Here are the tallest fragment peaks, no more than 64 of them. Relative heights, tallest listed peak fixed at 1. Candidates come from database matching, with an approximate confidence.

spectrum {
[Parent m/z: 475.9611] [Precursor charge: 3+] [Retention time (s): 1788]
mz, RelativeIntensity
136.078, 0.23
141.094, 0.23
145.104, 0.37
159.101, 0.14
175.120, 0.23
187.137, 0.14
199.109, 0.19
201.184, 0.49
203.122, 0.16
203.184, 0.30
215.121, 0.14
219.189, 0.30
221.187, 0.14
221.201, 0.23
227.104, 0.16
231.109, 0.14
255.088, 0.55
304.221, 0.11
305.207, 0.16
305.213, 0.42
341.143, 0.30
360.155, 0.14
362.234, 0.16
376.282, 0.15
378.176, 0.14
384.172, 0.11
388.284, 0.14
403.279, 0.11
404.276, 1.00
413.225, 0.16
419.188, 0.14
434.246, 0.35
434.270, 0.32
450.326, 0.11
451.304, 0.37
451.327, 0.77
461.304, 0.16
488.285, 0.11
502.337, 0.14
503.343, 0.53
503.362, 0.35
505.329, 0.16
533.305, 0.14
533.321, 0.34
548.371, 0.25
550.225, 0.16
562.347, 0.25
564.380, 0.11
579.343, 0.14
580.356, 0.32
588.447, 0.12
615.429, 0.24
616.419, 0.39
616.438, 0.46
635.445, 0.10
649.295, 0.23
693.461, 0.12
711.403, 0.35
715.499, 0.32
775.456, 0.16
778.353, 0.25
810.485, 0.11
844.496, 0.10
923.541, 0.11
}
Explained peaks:
ion	m/z
tag ion	305.213
int(VME)	360.155
a_1+	376.282
b_1+	404.276
y_1+	451.327
b_2+	503.343
y_2-H2O+	562.347
y_2+	580.356
a_3+	588.447
b_3+	616.438
y_3+	711.403
b_4+	715.499
y_4+	810.485
y_5+	923.541
Top candidate: (itraq8)-VVLVMEK(itraq8)
Confidence: confident, 99%
Mods: an iTRAQ 8-plex tag on the N-terminus and an iTRAQ 8-plex tag on K7
Molecular formula: C51[13C]14H116N14[15N]2O16S
Precursor error: -19.0 ppm
Share of listed intensity explained: 33%
Bond coverage: 6 of 6
Neutral mass: 1424.861 Da

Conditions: The sample comes from Arachis hypogaea. The sample: run type: fraction series; material: shell; extract: high-pH reversed-phase peptide fraction; itraq channels: mixed treatment conditions. Proteins were proteolysed with trypsin. The instrument used was TripleTOF 5600.